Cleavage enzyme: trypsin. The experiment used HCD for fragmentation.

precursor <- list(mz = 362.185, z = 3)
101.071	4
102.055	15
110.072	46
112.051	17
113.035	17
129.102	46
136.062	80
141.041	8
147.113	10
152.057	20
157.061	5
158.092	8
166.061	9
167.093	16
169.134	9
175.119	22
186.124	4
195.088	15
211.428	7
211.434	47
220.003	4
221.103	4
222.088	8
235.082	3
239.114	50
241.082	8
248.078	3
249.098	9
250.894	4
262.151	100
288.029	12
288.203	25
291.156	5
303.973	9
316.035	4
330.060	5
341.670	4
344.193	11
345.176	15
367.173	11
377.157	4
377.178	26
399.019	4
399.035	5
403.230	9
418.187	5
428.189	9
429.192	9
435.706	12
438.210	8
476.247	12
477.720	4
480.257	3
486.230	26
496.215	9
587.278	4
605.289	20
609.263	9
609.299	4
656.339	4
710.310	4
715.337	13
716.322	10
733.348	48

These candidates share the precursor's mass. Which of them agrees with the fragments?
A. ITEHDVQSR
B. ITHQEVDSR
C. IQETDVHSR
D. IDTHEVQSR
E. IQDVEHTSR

Option B. Count the b and y ions that match: 4 for A, 10 for B, 4 for C, 3 for D and 3 for E.

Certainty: confident
Fragment matches:
imm(Q)	101.071
imm(E)	102.055
imm(H)	110.072
y1-NH3	158.092
y1	175.119
y2	262.151
internal THQ	367.173
y3	377.178
y7(2+)	435.706
y4	476.247
y8-NH3(2+)	477.720
b4	480.257
y8(2+)	486.230
internal THQE	496.215
y5-H2O	587.278
y5	605.289
b5	609.299
y6-H2O	715.337
y6-NH3	716.322
y6	733.348